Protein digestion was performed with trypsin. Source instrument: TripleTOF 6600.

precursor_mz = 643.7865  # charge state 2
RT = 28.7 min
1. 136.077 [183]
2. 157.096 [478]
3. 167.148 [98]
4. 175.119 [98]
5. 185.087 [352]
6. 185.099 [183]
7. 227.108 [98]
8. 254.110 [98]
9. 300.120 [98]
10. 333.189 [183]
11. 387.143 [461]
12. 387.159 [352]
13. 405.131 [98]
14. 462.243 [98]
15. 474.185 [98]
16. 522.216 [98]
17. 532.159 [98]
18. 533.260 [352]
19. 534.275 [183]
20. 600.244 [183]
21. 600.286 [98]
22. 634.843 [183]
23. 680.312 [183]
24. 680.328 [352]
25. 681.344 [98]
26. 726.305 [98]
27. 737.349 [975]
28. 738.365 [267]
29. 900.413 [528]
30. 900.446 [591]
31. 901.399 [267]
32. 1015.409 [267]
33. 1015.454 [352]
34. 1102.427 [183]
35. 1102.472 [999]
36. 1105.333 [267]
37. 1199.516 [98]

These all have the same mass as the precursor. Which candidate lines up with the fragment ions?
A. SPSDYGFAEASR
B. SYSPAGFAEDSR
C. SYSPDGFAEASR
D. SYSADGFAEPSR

Candidate A. Matched b and y ion counts: 13 for A, 3 for B, 8 for C and 3 for D.

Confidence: almost certain
Peak identities: 136.077: Y immonium, 157.096: a2, 175.119: y1, 185.087: b2, 254.110: b3-H2O, 300.120: PSD internal, 333.189: y3, 387.143: b4, 462.243: y4, 533.260: y5, 600.286: y11++, 680.328: y6, 737.349: y7, 738.365: y7 iso1, 900.413: y8, 1015.454: y9, 1102.472: y10, 1199.516: y11